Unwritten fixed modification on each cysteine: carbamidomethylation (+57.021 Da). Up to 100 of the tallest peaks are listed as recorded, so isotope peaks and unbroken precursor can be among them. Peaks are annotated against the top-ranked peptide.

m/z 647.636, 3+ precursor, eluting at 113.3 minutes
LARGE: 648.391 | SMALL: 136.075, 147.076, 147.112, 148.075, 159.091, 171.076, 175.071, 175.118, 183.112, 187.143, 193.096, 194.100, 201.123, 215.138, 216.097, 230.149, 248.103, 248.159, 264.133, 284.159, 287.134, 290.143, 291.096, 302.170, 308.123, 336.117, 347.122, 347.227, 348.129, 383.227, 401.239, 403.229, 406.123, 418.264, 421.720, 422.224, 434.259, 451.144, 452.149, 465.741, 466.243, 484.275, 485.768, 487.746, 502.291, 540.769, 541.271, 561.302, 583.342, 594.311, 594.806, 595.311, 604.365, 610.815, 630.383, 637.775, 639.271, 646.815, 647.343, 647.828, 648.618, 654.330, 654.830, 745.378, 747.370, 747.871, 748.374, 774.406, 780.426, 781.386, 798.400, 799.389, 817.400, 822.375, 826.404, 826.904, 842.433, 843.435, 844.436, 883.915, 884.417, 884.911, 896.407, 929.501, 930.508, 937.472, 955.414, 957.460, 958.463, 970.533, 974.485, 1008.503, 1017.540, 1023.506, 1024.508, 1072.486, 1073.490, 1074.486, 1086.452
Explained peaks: 147.112: y1 | 418.264: y4 | 970.533: y9 | 485.768: y9²⁺ | 610.815: y11²⁺ | 654.330: y12²⁺ | 747.370: y13²⁺ | 826.404: y15²⁺ | 883.915: y16²⁺ | 175.071: b2 | 347.122: b4 | 401.239: y4-NH3 | 201.123: y4-NH3²⁺ | 817.400: y15-H2O²⁺ | 147.076: a2 | 136.075: imm(Y) | 159.091: imm(W) | 348.129: b4 13C | 654.830: y12²⁺ 13C | 747.871: y13²⁺ 13C | 748.374: y13²⁺ 13C2 | 826.904: y15²⁺ 13C | 884.417: y16²⁺ 13C | 884.911: y16²⁺ 13C2
Plausible peptides: {"SSDGTWSSYPSRPDTAVK": "98%"}
Chemical formula: C83H125N23O31
Explained intensity: 12%
Cleavages seen: 9 of 17
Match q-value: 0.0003
Order not fixed by the main ion series: S8-Y9, P10-D14, T15-V17

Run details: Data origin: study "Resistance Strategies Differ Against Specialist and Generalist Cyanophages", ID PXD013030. The sample: organism: Synechococcus; treatment: cyanophage infection. The peptides come from proteins digested with trypsin. Acquisition: HCD on Q Exactive.